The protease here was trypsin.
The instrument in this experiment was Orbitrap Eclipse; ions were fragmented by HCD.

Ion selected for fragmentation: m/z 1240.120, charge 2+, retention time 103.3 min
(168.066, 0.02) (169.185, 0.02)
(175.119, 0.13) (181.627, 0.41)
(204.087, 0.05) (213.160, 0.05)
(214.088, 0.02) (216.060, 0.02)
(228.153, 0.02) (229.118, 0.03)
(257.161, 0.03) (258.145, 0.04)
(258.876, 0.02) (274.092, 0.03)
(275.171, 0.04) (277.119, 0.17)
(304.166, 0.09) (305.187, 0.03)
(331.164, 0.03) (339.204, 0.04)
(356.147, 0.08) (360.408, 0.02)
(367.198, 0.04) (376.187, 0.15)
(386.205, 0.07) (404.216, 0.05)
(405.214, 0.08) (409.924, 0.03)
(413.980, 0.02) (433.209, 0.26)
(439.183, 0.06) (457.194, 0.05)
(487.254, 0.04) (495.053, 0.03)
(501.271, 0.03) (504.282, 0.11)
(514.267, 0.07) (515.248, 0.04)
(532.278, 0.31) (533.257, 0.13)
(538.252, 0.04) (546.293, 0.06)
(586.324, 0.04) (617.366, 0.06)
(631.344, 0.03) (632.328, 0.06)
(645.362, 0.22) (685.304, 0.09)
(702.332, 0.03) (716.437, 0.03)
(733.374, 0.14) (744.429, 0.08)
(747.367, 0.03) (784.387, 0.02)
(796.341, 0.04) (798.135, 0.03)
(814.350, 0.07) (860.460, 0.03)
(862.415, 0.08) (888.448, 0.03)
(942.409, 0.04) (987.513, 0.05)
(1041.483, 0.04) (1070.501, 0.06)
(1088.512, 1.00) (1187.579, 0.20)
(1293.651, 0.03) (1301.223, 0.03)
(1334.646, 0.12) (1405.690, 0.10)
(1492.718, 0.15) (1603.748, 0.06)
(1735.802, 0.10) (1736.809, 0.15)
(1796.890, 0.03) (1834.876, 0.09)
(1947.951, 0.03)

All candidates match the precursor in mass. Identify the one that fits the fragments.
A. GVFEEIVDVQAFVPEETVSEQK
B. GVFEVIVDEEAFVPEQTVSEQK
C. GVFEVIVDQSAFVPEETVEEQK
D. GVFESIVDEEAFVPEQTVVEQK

Candidate C. b and y ions that find a matching peak: 6 for A, 10 for B, 20 for C and 4 for D.

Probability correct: 99%
Ions assigned:
* 1088.512 = y9
* 532.278 = b5
* 433.209 = b4
* 645.362 = b6
* 1187.579 = y10
* 277.119 = internal FE
* 1492.718 = y13
* 1736.809 = y15 isotope
* 376.187 = internal VFE
* 733.374 = y6
* 533.257 = y4
* 1334.646 = y11
* 504.282 = a5
* 1405.690 = y12
* 1735.802 = y15
* 304.166 = b3
* 685.304 = internal PEETVE
* 1834.876 = y16
* 356.147 = internal PEE
* 405.214 = a4
* 744.429 = b7
* 862.415 = y7
* 514.267 = b5-H2O
* 386.205 = y3-H2O
* 1070.501 = y9-H2O
* 632.328 = y5
* 1603.748 = y14-NH3
* 617.366 = a6
* 457.194 = internal PEET
* 404.216 = y3
* 213.160 = internal VI
* 987.513 = b9
* 275.171 = y2
* 258.145 = y2-NH3
* 515.248 = y4-H2O
* 257.161 = y2-H2O
* 1947.951 = y17
* 229.118 = internal EV
* 716.437 = a7